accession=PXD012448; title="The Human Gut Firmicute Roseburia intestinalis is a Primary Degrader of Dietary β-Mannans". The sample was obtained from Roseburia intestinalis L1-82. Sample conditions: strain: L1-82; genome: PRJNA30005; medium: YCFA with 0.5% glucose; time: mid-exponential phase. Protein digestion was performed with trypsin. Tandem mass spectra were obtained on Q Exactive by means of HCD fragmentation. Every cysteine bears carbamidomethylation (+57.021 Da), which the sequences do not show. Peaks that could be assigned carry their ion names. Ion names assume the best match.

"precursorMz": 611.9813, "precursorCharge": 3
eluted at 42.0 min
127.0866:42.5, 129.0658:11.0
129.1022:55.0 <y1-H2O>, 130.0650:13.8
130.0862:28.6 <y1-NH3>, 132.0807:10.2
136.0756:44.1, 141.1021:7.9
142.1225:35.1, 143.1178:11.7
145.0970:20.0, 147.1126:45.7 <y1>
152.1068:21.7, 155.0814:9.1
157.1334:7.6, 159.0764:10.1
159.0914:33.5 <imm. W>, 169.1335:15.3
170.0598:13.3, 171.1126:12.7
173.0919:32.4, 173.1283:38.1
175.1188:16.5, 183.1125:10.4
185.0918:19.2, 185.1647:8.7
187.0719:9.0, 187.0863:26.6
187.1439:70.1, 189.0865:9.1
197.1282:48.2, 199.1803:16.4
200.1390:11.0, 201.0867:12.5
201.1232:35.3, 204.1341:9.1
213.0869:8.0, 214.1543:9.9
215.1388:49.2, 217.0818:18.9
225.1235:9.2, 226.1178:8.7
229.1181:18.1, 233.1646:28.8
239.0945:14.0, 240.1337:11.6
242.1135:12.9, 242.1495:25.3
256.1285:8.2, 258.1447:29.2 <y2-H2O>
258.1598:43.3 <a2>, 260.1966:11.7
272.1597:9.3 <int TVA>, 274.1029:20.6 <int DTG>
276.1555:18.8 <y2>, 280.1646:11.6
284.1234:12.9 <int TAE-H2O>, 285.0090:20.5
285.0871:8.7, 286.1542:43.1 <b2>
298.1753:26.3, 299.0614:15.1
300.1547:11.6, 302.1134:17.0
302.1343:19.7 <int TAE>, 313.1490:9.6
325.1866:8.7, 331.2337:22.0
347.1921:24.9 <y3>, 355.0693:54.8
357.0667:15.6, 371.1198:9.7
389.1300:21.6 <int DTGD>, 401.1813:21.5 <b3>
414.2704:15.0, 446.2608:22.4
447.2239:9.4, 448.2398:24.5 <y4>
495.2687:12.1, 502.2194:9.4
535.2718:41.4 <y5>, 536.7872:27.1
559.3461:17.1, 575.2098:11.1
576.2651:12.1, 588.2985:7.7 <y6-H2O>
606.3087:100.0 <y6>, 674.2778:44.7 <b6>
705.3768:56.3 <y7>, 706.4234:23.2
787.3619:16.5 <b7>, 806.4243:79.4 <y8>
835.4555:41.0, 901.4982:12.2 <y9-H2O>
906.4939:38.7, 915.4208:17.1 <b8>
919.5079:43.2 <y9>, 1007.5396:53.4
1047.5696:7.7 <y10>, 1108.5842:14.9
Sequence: VWDTGDLQLTVASTAEK
Assignment confidence: high, 99%
Elemental formula: C80H128N20O29
Intensity explained: 38%
Bond coverage: 13 of 16
Source protein: Polyribonucleotide nucleotidyltransferase (pnp, C7GDJ9)
Position in protein: 189-205
Protein's organism: Roseburia intestinalis
Observed mass: 1832.922 Da
Order not fixed by the main ion series: V1-W2, T4-D6
Apparently also in the isolation window: LTTAEFIDAIK (2+, m/z 611.34): b2 215.1388, y2 260.1966, y3 331.2337, y4 446.2608, y5 559.3461, y7 835.4555, y8 906.4939, y9 1007.5396, y10 1108.5842